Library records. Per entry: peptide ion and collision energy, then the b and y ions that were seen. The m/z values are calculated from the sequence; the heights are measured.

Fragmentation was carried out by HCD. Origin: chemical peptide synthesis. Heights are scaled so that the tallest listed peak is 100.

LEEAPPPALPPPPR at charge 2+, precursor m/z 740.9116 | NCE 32
243.134	36	b2
369.224	4	y3
372.177	20	b3
422.756	7	y8 2+
443.214	6	b4
466.277	9	y4
471.282	79	y9 2+
519.808	95	y10 2+
540.266	3	b5
563.330	83	y5
676.414	9	y6
747.451	4	y7
844.504	46	y8
918.493	3	b9
941.557	54	y9
1038.609	100	y10
1109.647	10	y11
1238.689	9	y12

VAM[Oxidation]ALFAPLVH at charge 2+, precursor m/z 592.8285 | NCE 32
156.077	72	y1
171.113	21	b2
255.145	33	y2
318.148	43	b3
368.229	4	y3
389.185	30	b4
465.282	100	y4
502.269	9	b5
507.776	4	y9 2+
536.319	44	y5
649.338	4	b6
683.388	69	y6
720.375	2	b7
796.472	34	y7
867.509	39	y8
1014.544	5	y9

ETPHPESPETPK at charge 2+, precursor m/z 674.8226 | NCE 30
147.113	3	y1
231.098	3	b2
244.166	34	y2
328.150	2	b3
345.213	7	y3
442.722	2	y8 2+
465.209	13	b4
511.251	12	y9 2+
559.777	51	y10 2+
571.309	6	y5
610.301	6	y11 2+
658.341	6	y6
691.305	2	b6
778.337	3	b7
787.383	3	y7
875.389	2	b8
884.436	100	y8
1004.432	4	b9
1021.495	7	y9
1105.480	9	b10
1118.548	6	y10

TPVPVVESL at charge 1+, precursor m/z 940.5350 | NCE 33
132.102	5	y1
199.108	42	b2
219.134	29	y2
298.176	72	b3
348.177	7	y3
395.229	29	b4
447.245	14	y4
494.297	38	b5
593.366	21	b6
643.366	100	y6
722.408	14	b7
742.435	7	y7